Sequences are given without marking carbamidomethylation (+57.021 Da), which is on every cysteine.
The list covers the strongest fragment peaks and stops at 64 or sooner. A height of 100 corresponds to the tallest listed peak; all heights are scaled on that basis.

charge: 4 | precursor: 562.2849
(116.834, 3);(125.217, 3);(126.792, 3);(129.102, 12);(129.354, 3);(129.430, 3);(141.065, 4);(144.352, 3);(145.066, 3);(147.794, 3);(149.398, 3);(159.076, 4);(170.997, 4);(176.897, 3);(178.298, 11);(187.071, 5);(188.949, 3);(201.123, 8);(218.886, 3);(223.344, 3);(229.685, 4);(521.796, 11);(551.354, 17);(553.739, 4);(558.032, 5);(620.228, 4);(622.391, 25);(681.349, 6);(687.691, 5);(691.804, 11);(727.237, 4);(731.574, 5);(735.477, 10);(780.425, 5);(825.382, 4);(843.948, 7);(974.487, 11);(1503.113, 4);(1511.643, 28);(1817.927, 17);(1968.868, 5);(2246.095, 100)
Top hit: ADLEMQIESLTEELAYLKK and a sodium ion in place of a proton (+21.982 Da), position not fixed by the fragments 0.40
Annotation:
129.102 → y1-H2O+
159.076 → a2+
187.071 → b2+
551.354 → y4+
558.032 → precursor-NH3++++
622.391 → y5+
735.477 → y6+
843.948 → y14++
1511.643 → b13+
1817.927 → y15+

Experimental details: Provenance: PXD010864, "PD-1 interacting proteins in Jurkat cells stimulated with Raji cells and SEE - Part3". The sample comes from Homo sapiens. Experimental condition: strain: Jurkat T cells with Raji B cells; material: cell lysate; extract: Strep-Tactin affinity purification of PD-1 complexes. Digestion was done with trypsin. Acquired on Orbitrap Fusion Lumos. The software merged each recognised isotope cluster into one peak at charge 1.